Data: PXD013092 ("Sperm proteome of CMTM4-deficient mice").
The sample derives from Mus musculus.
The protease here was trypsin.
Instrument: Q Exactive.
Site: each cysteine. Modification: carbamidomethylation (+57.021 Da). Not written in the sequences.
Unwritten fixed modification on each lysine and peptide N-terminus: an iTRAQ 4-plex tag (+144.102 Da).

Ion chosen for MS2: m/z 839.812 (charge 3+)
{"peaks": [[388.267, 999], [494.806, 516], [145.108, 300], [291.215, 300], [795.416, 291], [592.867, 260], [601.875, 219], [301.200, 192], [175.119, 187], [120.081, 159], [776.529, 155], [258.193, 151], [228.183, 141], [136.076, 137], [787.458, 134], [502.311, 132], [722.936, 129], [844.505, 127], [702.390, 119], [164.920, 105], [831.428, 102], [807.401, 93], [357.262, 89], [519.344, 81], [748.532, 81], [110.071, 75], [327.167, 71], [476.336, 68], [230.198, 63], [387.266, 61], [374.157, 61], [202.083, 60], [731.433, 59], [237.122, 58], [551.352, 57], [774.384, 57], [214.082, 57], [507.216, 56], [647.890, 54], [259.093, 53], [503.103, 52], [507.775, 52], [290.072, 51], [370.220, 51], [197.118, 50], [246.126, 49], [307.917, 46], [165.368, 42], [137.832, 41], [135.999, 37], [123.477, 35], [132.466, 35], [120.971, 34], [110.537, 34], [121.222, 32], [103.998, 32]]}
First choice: LVFKPDLTLEEIEAENPK (confidence 99%)
Modified residues: only the fixed ones
Calculated mass: 2516.4103 Da
Matched intensity: 61%
Bond coverage: 13 of 17
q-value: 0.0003
Precursor neutral mass: 2516.414 Da
Peak identities: {"immonium F": 120.081, "whole tag": 145.108, "a1": 230.198, "b1": 258.193, "internal EE": 259.093, "y1": 291.215, "b2": 357.262, "y2": 388.267, "a3": 476.336, "b6^2+": 494.806, "y3": 502.311, "internal VFK": 519.344, "b7^2+": 551.352, "b8-H2O^2+": 592.867, "b8^2+": 601.875, "y5": 702.390, "b10^2+": 722.936, "a4": 748.532, "b4": 776.529, "b11^2+": 787.458, "y6": 831.428}